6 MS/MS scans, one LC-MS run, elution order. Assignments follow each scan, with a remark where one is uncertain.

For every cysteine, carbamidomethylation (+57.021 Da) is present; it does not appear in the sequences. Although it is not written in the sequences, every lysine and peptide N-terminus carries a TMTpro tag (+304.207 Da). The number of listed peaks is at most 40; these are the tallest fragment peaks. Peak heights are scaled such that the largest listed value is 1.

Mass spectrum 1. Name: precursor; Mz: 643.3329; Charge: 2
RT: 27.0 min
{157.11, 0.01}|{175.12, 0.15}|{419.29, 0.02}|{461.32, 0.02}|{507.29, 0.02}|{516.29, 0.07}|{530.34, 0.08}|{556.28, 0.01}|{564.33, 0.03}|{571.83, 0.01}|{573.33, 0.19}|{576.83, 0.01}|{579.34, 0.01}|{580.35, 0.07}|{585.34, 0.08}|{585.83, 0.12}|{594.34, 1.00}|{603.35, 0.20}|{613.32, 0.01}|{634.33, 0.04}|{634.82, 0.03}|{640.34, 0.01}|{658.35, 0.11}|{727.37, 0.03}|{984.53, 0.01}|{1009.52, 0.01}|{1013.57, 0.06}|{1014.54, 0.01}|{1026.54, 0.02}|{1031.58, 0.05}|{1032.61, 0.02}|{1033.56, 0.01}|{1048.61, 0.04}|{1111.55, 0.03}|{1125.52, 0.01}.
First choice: RS[+79.9663]PASIDR, probable
Precursor error: +0.0 ppm
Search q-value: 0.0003
Protein: Signal-induced proliferation-associated 1-like protein 1 (SIPA1L1, O43166)
Residues: 1180-1187
Precursor neutral mass: 1284.651 Da
Residues whose order the peaks leave open: P3-D7
Interpreted peaks: 175.12 y1, 658.35 y6, 461.32 b1, 1111.55 b7, 556.28 b7++, 157.11 y1-H2O, 640.34 y6-H2O, 727.37 y7-H3PO4, 530.34 b2-H3PO4, 1013.57 b7-H3PO4, 507.29 b7-H3PO4++, 594.34 prec-H3PO4++, 634.33 prec-H2O++, 634.82 prec-NH3++

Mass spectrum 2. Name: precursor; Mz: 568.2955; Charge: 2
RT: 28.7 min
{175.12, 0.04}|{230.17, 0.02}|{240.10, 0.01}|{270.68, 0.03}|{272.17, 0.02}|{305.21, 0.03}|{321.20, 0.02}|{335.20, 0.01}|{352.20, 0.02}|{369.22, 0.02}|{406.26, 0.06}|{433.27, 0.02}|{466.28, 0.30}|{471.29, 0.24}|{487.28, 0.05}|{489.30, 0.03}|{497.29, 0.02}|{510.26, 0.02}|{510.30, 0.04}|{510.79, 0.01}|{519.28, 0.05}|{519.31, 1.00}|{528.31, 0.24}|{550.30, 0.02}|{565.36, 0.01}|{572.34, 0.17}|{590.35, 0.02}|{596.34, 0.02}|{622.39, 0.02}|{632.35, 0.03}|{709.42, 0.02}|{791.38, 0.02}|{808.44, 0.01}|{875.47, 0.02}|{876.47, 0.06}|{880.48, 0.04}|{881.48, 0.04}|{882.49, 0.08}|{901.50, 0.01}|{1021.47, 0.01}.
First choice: TPS[+79.9663]PPPR, confident
Precursor error: +0.5 ppm
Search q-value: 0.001
Protein: Serine/arginine repetitive matrix protein 1 (SRRM1, Q8IYB3)
Residues: 581-587
Precursor neutral mass: 1134.576 Da
Residues whose order the peaks leave open: P2-S3
Interpreted peaks: 175.12 y1, 272.17 y2, 369.22 y3, 466.28 y4, 406.26 b1, 352.20 y3-NH3, 632.35 y6-H3PO4, 572.34 b3-H3PO4, 519.31 prec-H3PO4++, 305.21 whole tag

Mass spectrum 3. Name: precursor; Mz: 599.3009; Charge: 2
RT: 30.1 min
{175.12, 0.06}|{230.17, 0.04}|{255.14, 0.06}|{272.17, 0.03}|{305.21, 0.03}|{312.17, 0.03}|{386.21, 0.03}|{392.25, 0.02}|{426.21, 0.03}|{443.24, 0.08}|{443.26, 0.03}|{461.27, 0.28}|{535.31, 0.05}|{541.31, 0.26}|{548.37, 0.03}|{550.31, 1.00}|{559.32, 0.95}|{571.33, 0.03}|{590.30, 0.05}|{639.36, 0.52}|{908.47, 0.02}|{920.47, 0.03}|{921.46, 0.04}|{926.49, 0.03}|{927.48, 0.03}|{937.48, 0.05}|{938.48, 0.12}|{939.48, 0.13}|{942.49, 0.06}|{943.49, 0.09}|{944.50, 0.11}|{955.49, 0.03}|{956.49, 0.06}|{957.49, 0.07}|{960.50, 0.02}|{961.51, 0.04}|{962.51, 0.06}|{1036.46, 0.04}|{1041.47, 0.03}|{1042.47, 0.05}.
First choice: SS[+79.9663]PVGGGPR, confident
Precursor error: -0.2 ppm
Protein: Cdc42 effector protein 1 (CDC42EP1, Q00587)
Residues: 302-310
Precursor neutral mass: 1196.587 Da
Residues whose order the peaks leave open: P3-V4
Interpreted peaks: 175.12 y1, 272.17 y2, 386.21 y4, 443.24 y5, 639.36 y7, 392.25 b1, 255.14 y2-NH3, 312.17 y3-NH3, 426.21 y5-NH3, 461.27 b2-H3PO4, 550.31 prec-H3PO4++, 590.30 prec-H2O++, 305.21 whole tag

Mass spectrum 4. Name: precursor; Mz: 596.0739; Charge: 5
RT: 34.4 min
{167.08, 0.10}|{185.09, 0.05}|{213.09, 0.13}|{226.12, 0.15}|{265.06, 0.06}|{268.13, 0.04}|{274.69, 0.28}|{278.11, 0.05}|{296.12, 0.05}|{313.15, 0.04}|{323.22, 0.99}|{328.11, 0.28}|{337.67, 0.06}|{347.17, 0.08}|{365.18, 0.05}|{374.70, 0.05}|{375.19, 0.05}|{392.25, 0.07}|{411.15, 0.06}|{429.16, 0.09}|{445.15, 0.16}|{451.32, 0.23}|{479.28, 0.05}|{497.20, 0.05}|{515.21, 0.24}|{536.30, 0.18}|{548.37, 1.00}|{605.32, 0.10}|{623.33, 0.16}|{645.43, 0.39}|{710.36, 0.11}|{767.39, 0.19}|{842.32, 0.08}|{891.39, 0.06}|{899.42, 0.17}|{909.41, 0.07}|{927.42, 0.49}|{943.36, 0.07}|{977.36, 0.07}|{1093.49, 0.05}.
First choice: SSGSSGCPS[+79.9663]PTPQSSDPDDTPPK, possible or SSGSSGCPSPT[+79.9663]PQSSDPDDTPPK, unlikely or SSGSSGCPSPTPQS[+79.9663]SDPDDTPPK, unlikely or SSGSSGCPSPTPQSS[+79.9663]DPDDTPPK, unlikely
Protein: Chromobox protein homolog 6 (CBX6, O95503)
Residues: 272-294
Precursor neutral mass: 2975.333 Da
Interpreted peaks under the best match: 451.32 y1, 548.37 y2, 274.69 y2++, 645.43 y3, 323.22 y3++, 392.25 b1, 479.28 b2, 536.30 b3, 623.33 b4, 710.36 b5, 767.39 b6, 927.42 b7, 605.32 b4-H2O, 909.41 b7-H2O, 1093.49 b9-H3PO4, 899.42 a7, 185.09 int. DP-CO, 213.09 int. DP, 226.12 int. PQ, 265.06 int. PS[+79.9663], 313.15 int. PQS, 328.11 int. DPD, 429.16 int. PDDT, 515.21 int. PQSSD

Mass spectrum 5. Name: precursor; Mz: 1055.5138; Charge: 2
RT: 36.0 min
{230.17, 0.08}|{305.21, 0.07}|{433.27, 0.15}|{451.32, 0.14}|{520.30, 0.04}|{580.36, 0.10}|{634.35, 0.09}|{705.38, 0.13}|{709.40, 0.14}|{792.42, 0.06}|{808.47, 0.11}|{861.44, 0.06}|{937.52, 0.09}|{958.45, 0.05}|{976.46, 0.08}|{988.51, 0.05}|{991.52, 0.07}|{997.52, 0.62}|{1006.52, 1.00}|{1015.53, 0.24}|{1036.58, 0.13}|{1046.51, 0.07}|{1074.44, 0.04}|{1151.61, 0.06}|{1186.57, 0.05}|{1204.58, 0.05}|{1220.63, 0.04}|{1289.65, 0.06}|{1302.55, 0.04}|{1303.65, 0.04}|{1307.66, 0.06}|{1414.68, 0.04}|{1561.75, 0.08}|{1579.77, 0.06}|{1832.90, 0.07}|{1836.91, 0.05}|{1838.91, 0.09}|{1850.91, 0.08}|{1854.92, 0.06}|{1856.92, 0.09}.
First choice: QSNASS[+79.9663]DVEVEEK, confident
Precursor error: +0.3 ppm
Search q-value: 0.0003
Protein: PC4 and SFRS1-interacting protein (PSIP1, O75475)
Residues: 101-113
Precursor neutral mass: 2109.013 Da
Residues whose order the peaks leave open: none
Interpreted peaks: 451.32 y1, 580.36 y2, 709.40 y3, 808.47 y4, 937.52 y5, 1036.58 y6, 1151.61 y7, 433.27 b1, 520.30 b2, 634.35 b3, 705.38 b4, 792.42 b5, 1074.44 b7, 1302.55 b9, 1220.63 y8-H3PO4, 1307.66 y9-H3PO4, 1579.77 y12-H3PO4, 861.44 b6-H3PO4, 976.46 b7-H3PO4, 1204.58 b9-H3PO4, 1303.65 b10-H3PO4, 1006.52 prec-H3PO4++, 1046.51 prec-H2O++, 305.21 whole tag

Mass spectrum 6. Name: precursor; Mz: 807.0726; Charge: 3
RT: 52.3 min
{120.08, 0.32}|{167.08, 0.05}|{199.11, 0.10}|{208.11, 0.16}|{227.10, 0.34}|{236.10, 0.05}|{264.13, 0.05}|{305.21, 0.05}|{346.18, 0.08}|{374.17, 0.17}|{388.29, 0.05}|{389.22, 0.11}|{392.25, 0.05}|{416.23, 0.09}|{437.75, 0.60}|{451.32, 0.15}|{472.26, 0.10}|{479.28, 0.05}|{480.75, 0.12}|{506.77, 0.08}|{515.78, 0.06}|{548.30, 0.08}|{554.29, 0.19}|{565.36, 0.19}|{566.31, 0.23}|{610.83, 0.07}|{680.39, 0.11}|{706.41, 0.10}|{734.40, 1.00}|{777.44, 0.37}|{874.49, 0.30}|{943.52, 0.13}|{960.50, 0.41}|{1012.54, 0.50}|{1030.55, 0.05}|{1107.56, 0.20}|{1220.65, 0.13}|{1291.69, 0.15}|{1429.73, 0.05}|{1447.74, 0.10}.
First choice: SSSPAPEFLASS[+79.9663]PPDNK, confident
Precursor error: -0.2 ppm
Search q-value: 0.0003
Protein: FERM, ARHGEF and pleckstrin domain-containing protein 1 (FARP1, Q9Y4F1)
Residues: 861-877
Precursor neutral mass: 2418.196 Da
Residues whose order the peaks leave open: P4-A5, P6-E7, S11-S12
Interpreted peaks: 451.32 y1, 565.36 y2, 680.39 y3, 777.44 y4, 389.22 y4++, 874.49 y5, 437.75 y5++, 392.25 b1, 479.28 b2, 566.31 b3, 734.40 b5, 960.50 b7, 1107.56 b8, 1220.65 b9, 1291.69 b10, 943.52 y6-H3PO4, 472.26 y6-H3PO4++, 1030.55 y7-H3PO4, 515.78 y7-H3PO4++, 548.30 b3-H2O, 1447.74 b12-H3PO4, 706.41 a5, 199.11 int. PE-CO, 227.10 int. PE, 374.17 int. PEF, 120.08 F immonium, 305.21 whole tag

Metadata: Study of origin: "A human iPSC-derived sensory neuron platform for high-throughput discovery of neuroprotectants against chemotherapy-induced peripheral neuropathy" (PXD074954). The sample derives from Homo sapiens. SDS lysis, reduction/alkylation, methanol/chloroform precipitation, Lys-C/trypsin digestion, Fe-NTA phosphopeptide enrichment, TMTpro 18plex labelling, high-pH reversed-phase fractionation into 24 fractions, LC-MS/MS on Orbitrap Ascend. Conditions of this sample: run type: fraction series; extract: Fe-NTA phosphopeptide enrichment; fraction: 9. Protein digestion was performed with trypsin. These are HCD spectra acquired on Orbitrap Ascend.